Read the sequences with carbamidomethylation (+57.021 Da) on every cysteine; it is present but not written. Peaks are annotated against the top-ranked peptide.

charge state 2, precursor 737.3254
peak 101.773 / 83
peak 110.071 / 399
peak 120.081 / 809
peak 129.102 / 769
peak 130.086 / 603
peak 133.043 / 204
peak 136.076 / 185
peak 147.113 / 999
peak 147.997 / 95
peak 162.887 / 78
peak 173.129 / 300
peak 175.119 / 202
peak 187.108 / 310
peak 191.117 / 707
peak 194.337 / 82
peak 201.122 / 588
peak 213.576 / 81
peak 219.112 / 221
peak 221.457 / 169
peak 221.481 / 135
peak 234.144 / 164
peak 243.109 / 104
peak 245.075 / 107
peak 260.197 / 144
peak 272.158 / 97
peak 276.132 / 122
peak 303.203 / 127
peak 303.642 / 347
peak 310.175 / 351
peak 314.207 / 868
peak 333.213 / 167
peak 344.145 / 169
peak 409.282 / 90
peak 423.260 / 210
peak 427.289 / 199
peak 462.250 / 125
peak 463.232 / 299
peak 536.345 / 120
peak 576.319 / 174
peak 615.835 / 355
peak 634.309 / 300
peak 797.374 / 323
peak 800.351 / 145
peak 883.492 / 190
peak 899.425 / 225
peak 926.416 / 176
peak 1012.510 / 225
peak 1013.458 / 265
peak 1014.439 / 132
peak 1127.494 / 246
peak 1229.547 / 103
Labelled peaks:
* 147.11 = y1
* 120.08 = Imm-F
* 129.10 = y1-18
* 191.12 = a2
* 130.09 = y1-17
* 797.37 = y7
* 634.31 = y6
* 1013.46 = y9
* 1127.49 = y10
* 219.11 = b2
* 136.08 = Imm-Y
* 926.42 = y8
* 260.20 = y2
* 462.25 = y4
Best hit: AFQNSEYGDDSIK (0.99)
Mods: none; Chemical formula: C63H92N16O25; Calculated mass: 1472.6420 Da; Mass error: -3.9 ppm; Backbone bonds with an ion: 9 of 12; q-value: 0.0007; Source protein: PAX3- and PAX7-binding protein 1 (PAXBP1, Q9Y5B6); Position in protein: 811-823; Termini: one end was not made by the enzyme

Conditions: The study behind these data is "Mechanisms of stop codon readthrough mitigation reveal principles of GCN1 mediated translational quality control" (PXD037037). The study's record names Caenorhabditis elegans and Homo sapiens. For digestion, trypsin was used. Note that the data were acquired on Q Exactive HF with HCD fragmentation.